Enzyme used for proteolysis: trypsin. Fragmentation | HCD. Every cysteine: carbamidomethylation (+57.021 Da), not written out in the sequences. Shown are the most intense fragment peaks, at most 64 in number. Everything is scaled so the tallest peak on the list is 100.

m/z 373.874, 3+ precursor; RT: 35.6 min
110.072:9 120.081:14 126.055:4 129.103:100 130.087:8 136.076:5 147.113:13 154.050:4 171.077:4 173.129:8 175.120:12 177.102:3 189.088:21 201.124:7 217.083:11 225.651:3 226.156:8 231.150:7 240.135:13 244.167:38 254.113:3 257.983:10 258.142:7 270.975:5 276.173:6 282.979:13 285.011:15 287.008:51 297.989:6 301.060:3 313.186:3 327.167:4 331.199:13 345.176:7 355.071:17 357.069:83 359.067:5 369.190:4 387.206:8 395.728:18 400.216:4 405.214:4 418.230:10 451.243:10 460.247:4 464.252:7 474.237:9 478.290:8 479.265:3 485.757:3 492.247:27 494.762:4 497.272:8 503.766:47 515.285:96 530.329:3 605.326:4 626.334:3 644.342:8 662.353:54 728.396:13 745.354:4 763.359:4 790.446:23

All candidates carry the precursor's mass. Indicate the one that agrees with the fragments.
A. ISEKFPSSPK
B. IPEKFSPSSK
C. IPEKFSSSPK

Answer: A
Ion matches (b and y): 12 for A, 4 for B and 5 for C.

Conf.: secure, 99%
Interpreted peaks: 147.113 -> y1, 244.167 -> y2, 331.199 -> y3, 418.230 -> y4, 515.285 -> y5, 662.353 -> y6, 790.446 -> y7, 395.728 -> y7++, 460.247 -> y8++, 503.766 -> y9++, 201.124 -> b2, 605.326 -> b5, 129.103 -> y1-H2O, 130.087 -> y1-NH3, 226.156 -> y2-H2O, 313.186 -> y3-H2O, 400.216 -> y4-H2O, 497.272 -> y5-H2O, 644.342 -> y6-H2O, 451.243 -> y8-H2O++, 494.762 -> y9-H2O++, 173.129 -> a2, 189.088 -> internal SE-CO, 217.083 -> internal SE, 276.173 -> internal KF, 327.167 -> internal SEK-H2O, 345.176 -> internal SEK, 387.206 -> internal EKF-H2O, 405.214 -> internal EKF, 492.247 -> internal SEKF, 120.081 -> imm(F)